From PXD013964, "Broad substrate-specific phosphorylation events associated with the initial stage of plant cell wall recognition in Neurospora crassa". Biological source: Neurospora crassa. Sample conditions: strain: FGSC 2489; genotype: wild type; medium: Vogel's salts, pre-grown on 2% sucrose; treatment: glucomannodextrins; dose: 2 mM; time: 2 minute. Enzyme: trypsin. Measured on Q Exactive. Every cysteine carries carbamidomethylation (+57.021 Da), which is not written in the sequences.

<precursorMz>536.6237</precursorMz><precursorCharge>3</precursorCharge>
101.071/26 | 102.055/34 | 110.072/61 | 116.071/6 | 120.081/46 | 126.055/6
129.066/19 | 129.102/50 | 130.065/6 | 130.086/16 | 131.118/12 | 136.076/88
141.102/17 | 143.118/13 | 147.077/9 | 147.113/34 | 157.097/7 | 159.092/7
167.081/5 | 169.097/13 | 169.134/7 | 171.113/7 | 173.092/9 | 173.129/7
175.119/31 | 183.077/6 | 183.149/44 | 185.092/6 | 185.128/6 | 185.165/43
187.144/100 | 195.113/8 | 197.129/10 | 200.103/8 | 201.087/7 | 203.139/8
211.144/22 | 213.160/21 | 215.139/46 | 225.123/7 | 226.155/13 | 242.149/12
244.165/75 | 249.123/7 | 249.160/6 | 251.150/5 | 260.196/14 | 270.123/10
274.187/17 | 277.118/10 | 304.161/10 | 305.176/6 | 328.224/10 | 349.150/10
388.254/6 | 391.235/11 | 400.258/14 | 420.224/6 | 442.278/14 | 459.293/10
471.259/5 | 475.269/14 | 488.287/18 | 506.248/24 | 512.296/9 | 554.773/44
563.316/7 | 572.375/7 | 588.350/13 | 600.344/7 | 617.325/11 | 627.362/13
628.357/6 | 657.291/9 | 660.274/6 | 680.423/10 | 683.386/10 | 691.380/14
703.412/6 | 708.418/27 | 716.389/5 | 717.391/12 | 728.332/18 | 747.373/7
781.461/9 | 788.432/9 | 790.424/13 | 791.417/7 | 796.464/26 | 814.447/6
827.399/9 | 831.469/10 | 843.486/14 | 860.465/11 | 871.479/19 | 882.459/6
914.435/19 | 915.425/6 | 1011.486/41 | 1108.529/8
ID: KFQALEAEGAYGVPK - 0.90
Modifications: none | Molecular formula: C74H114N18O22 | Theoretical neutral mass: 1606.8355 Da | Error: +8.5 ppm | Share of listed intensity explained: 29% | Cleavages seen: 9 of 14 | Organism: Neurospora crassa
Annotation:
147.113 → y1
244.165 → y2
400.258 → y4
563.316 → y5
691.380 → y7
475.269 → b4
588.350 → b5
717.391 → b6
788.432 → b7
129.102 → y1-H2O
130.086 → y1-NH3
226.155 → y2-H2O
617.325 → y6-NH3
349.150 → GAYG internal
101.071 → imm(Q)
102.055 → imm(E)
120.081 → imm(F)
136.076 → imm(Y)